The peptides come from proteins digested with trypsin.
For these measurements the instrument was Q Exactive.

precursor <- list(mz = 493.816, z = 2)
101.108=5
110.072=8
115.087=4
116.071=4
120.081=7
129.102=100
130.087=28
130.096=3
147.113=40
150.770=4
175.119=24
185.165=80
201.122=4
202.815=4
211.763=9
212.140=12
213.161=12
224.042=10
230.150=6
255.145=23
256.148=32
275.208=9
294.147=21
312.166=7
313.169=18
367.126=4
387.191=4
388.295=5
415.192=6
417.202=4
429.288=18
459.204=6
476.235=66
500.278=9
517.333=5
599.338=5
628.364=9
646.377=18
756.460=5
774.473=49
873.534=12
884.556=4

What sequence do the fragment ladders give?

With m/z 493.816 and charge 2+, the precursor has a neutral mass of 985.617 Da.

Beginning at water plus a proton (19.018), read the y ions from the C-terminus:
y1 147.113: +128.095 = K
y2 275.208: +128.095 = K
y3 388.295: +113.087 = L/I
y4 517.333: +129.038 = E
y5 646.377: +129.044 = E
y6 774.473: +128.096 = K
y7 873.534: +99.061 = V
Intact peptide (MH+) less the final y ion: 113.09 = L/I

b ladder from the N-terminus, baseline proton = 1.007:
b2 213.161: +212.154 = maybe L/I + V; order not shown
b ion 599.338: +386.177 = a gap that this step does not resolve
Last b ion to whole peptide (MH+, less water): 369.28 = a gap that this step does not resolve

Sequence matched: IVKEEIKK (theoretical mass 985.617 Da). These steps cannot tell L from I.

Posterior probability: 0.99
Labelled peaks:
mz,ion
147.113,y1
275.208,y2
388.295,y3
517.333,y4
646.377,y5
774.473,y6
873.534,y7
213.161,b2
599.338,b5
129.102,y1-H2O
130.087,y1-NH3
628.364,y5-H2O
756.460,y6-H2O
185.165,a2
387.191,internal-KEE
101.108,immonium K